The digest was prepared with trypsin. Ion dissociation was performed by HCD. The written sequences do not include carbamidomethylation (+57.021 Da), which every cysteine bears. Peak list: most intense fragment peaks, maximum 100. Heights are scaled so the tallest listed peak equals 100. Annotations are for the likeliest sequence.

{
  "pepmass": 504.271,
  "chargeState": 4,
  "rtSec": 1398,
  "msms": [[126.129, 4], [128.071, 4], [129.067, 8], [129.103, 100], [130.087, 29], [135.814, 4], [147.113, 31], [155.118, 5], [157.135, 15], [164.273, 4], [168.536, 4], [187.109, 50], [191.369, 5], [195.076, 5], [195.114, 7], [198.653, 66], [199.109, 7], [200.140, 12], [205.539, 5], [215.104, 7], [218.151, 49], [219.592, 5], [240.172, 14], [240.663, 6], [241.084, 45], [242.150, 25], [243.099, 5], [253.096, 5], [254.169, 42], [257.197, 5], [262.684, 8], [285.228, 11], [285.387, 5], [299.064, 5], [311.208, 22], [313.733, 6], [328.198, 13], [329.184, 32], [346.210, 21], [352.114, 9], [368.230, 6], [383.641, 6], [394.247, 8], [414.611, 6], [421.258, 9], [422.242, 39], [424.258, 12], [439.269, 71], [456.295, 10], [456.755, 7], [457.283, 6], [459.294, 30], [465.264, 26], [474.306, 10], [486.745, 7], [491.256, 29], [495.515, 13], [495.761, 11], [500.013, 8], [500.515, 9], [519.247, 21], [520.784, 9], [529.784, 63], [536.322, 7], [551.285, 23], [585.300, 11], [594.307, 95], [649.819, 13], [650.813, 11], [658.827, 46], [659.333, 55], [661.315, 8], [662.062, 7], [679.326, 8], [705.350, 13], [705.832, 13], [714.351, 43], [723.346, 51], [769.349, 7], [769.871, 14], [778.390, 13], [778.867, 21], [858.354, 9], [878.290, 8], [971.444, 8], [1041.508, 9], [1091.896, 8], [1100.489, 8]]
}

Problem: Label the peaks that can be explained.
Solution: 147.113 = y1, 218.151 = y2, 346.210 = y3, 459.294 = y4, 465.264 = y8 2+, 529.784 = y9 2+, 594.307 = y10 2+, 658.827 = y11 2+, 723.346 = y12 2+, 257.197 = b2, 129.103 = b2 2+, 778.390 = b13 2+, 130.087 = y1-NH3, 200.140 = y2-H2O, 328.198 = y3-H2O, 329.184 = y3-NH3, 456.755 = y8-NH3 2+, 520.784 = y9-H2O 2+, 585.300 = y10-H2O 2+, 649.819 = y11-H2O 2+, 714.351 = y12-H2O 2+, 778.867 = y13-NH3 2+, 240.172 = b2-NH3, 311.208 = b3-NH3, 769.871 = b13-NH3 2+, 500.013 = parent-NH3 4+, 242.150 = int. IQ, 659.333 = y11 2+ isotope

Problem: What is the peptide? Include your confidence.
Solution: KKAIQEEEERDQALQAK
Certainty: 0.99
Other contenders: none

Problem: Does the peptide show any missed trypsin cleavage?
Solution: 3, on the C-terminal side of K1, K2 and R10.